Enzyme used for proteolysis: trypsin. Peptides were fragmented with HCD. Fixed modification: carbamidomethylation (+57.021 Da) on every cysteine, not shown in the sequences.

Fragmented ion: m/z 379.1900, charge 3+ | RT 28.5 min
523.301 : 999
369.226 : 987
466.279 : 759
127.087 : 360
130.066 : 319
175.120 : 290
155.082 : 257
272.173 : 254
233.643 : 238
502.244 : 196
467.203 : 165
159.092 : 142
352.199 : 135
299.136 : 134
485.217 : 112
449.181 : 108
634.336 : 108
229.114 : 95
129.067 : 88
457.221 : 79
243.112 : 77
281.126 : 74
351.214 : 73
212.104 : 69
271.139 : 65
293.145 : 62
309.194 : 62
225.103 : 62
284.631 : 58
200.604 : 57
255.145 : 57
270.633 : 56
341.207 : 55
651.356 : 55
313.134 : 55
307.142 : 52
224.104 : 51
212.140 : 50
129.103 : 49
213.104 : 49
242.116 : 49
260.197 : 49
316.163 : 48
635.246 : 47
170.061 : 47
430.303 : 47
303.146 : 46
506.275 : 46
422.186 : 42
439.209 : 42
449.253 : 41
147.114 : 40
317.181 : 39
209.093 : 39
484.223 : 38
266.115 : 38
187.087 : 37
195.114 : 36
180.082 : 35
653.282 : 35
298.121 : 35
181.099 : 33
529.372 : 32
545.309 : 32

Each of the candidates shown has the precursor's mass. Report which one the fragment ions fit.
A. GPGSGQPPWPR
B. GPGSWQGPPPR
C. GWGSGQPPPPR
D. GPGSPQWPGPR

Option B.

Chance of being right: 90%
Interpreted peaks: a2 = 127.087, b2 = 155.082, Imm-W = 159.092, y1 = 175.120, internal PP = 195.114, b3 = 212.104, internal PGS-H2O = 224.104, y4^2 = 233.643, internal PGS = 242.116, y2-NH3 = 255.145, a4 = 271.139, y2 = 272.173, b4-H2O = 281.126, b4 = 299.136, y3-H2O = 351.214, y3-NH3 = 352.199, y3 = 369.226, y4-NH3 = 449.253, a5 = 457.221, y4 = 466.279, b5-H2O = 467.203, b5 = 485.217, y5-NH3 = 506.275, y5 = 523.301, y6-NH3 = 634.336, y6 = 651.356